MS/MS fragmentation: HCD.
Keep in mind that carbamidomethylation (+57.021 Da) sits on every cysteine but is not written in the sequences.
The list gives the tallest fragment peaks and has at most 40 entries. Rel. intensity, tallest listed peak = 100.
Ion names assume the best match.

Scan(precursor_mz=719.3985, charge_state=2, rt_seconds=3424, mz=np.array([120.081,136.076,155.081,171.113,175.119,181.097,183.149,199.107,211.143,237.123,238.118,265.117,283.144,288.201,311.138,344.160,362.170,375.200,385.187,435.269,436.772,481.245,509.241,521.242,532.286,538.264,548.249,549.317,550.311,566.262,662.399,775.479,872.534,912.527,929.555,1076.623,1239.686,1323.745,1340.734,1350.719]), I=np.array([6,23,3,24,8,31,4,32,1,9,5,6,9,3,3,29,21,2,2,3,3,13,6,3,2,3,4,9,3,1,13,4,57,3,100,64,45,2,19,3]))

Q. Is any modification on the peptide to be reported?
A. No, none.

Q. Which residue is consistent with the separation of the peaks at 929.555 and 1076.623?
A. They sit 147.068 apart, and that matches phenylalanine (F) (residue mass 147.068).

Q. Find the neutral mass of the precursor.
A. The neutral mass is 1436.782 Da, from (m/z − 1.00728) × 2.

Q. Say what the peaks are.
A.
y1 +R	175.119
y2 +L	288.201
y3 +F	435.269
y4 +N	549.317
y5 +L	662.399
y6 +I	775.479
y7 +P	872.534
y7^2	436.772
y8 +G	929.555
y9 +F	1076.623
y10 +Y	1239.686
y11 +T	1340.734
b2 +PT	199.107
b3 +Y	362.170
b4 +F	509.241
b5 +G	566.262
y4-17	532.286
y8-17	912.527
b2-18	181.097
b3-18	344.160
b5-18	548.249
a2	171.113
a4	481.245
a5	538.264
internal GP	155.081
internal PI-28	183.149
internal PI	211.143
internal TY-28	237.123
internal TY	265.117
internal YF-28	283.144
internal YF	311.138
internal LNF	375.200
imm(F)	120.081
imm(Y)	136.076

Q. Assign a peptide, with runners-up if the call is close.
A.
* PTYFGPILNFLR (0.99)